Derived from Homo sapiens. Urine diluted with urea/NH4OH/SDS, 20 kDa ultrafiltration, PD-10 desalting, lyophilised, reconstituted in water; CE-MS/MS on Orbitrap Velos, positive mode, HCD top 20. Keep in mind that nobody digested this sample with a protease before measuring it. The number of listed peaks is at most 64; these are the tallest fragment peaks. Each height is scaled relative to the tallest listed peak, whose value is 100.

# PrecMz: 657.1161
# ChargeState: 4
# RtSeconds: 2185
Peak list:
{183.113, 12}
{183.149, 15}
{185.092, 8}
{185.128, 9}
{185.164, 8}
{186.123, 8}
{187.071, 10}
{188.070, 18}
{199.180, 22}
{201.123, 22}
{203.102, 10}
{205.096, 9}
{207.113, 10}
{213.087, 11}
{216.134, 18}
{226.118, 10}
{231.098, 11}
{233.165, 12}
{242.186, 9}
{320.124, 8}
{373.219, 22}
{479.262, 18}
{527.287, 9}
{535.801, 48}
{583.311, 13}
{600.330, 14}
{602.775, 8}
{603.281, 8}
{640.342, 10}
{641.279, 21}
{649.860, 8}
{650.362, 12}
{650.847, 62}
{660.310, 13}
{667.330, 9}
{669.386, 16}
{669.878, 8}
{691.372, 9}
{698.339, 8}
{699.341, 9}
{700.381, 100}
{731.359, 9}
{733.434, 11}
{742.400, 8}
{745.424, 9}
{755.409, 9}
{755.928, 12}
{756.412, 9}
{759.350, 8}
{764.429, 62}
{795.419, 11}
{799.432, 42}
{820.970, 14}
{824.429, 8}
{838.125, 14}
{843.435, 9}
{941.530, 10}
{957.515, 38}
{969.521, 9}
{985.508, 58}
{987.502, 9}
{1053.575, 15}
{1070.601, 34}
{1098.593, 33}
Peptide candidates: {"IIERETGWLKVTEPLDRERIAT": "strong"}
PTMs: none; Precursor mass error: +2.5 ppm; Intensity explained: 63%; Backbone bonds with an ion: 9 of 21; Protein match: Cadherin-1 (CDH1, P12830); Position in protein: 206-227; Organism: Homo sapiens
Assignments: 183.113 is int(VT-H2O) | 185.128 is int(IA) | 199.180 is a2 | 201.123 is int(VT) | 203.102 is int(ET-CO) | 213.087 is int(ET-H2O) | 231.098 is int(ET) | 242.186 is int(LK) | 373.219 is y6^2 | 527.287 is y9-NH3^2 | 535.801 is y9^2 | 600.330 is y10^2 | 650.847 is y11^2 | 691.372 is y12-H2O^2 | 700.381 is y12^2 | 745.424 is y6 | 764.429 is y13^2 | 799.432 is b7 | 820.970 is y14^2 | 838.125 is y21^3 | 843.435 is y7-NH3 | 957.515 is a8 | 985.508 is b8 | 1053.575 is y9-NH3 | 1070.601 is y9 | 1098.593 is b9